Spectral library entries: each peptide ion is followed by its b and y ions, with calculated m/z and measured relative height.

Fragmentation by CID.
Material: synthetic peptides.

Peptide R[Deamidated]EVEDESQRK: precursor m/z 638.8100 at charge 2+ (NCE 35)
560.267	23	y9^2
630.273	100	b5
647.347	3	y5
762.374	2	y6
891.417	1	y7

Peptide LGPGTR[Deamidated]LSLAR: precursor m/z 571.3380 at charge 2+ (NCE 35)
175.119	2	y1
246.156	3	y2
325.187	1	b4
359.240	4	y3
426.235	2	b5
446.272	11	y4
486.285	100	y9^2
514.796	17	y10^2
559.356	18	y5
583.320	1	b6
696.404	3	b7
716.441	6	y6
783.436	1	b8
817.489	4	y7
874.510	2	y8
896.520	2	b9
967.557	2	b10
971.563	2	y9

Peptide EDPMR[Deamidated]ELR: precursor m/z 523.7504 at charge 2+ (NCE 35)
175.119	20	y1
245.077	9	b2
288.203	32	y2
315.631	3	b5^2
342.130	6	b3
353.189	1	y5^2
380.153	8	b6^2
401.716	100	y6^2
417.246	57	y3
436.695	2	b7^2
459.229	7	y7^2
473.170	3	b4
574.331	14	y4
630.255	5	b5
705.371	3	y5
759.298	2	b6
802.424	18	y6
872.382	9	b7
917.451	3	y7

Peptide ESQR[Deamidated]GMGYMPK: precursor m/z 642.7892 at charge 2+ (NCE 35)
244.166	59	y2
345.140	1	b3
375.206	55	y3
470.723	3	y8^2
502.226	3	b4
534.752	20	y9^2
538.269	10	y4
559.247	1	b5
578.268	3	y10^2
595.291	100	y5
690.288	4	b6
726.331	14	y6
783.353	83	y7
910.372	10	b8
940.438	14	y8
1041.413	22	b9

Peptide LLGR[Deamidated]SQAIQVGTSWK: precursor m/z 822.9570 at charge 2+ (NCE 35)
284.197	1	b3
333.192	3	y2
420.224	9	y3
441.282	5	b4
495.274	4	y9^2
521.272	5	y4
528.314	2	b5
562.825	2	b11^2
578.293	51	y5
602.820	3	y11^2
613.349	2	b12^2
656.373	6	b6
677.362	31	y6
681.362	2	y12^2
709.873	23	y13^2
727.410	7	b7
766.415	7	y14^2
805.420	100	y7
840.494	6	b8
918.504	34	y8
968.552	7	b9
989.541	31	y9
1067.621	20	b10
1117.600	16	y10
1124.642	4	b11
1204.632	61	y11
1225.690	4	b12
1312.722	4	b13
1418.739	4	y13
1498.801	8	b14

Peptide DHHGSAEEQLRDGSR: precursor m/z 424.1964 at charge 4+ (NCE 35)
175.119	2	y1
195.580	8	b3^2
224.090	3	b4^2
245.433	2	b7^3
253.093	11	b2
267.606	17	b5^2
295.654	15	y5^2
303.125	15	b6^2
319.172	10	y3
320.833	2	y8^3
352.196	19	y6^2
363.848	2	y9^3
367.646	22	b7^2
368.828	5	b10^3
387.527	10	y10^3
390.152	9	b3
416.225	52	y7^2
432.168	5	b8^2
434.199	5	y4
435.544	1	y12^3
447.173	4	b4
459.204	2	b12^3
478.212	2	b13^3
480.746	88	y8^2
481.231	60	y13^3
496.197	3	b9^2
507.222	1	b14^3
526.917	7	y14^3
534.206	6	b5
545.268	100	y9^2
580.786	44	y10^2
605.243	5	b6
624.302	8	y11^2
652.813	6	y12^2
716.814	1	b13^2
734.285	2	b7

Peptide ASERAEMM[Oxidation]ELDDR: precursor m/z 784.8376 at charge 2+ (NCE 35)
290.146	32	y2
388.174	3	b7^2
405.173	3	y3
444.220	3	b4
515.257	2	b5
518.257	5	y4
526.213	10	b9^2
641.282	11	y10^2
644.300	10	b6
705.803	4	y11^2
749.319	5	y12^2
775.340	100	b7
794.335	2	y6
922.376	1	b8
925.375	7	y7
1051.418	4	b9
1054.418	1	y8
1125.455	4	y9
1279.529	48	b11
1394.556	12	b12

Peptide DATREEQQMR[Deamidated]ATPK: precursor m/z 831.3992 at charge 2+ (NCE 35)
244.166	17	y2
288.119	3	b3
345.213	27	y3
416.250	49	y4
444.220	4	b4
479.715	4	b8^2
545.235	11	b9^2
573.263	13	b5
623.778	3	b10^2
659.296	6	b11^2
687.843	4	y11^2
702.305	36	b6
704.376	4	y6
709.820	1	b12^2
738.367	4	y12^2
758.346	3	b13^2
773.886	100	y13^2
958.422	21	b8
960.493	18	y8
1089.536	31	y9
1218.578	5	y10
1246.548	17	b10
1317.585	21	b11
1374.679	6	y11
1418.633	81	b12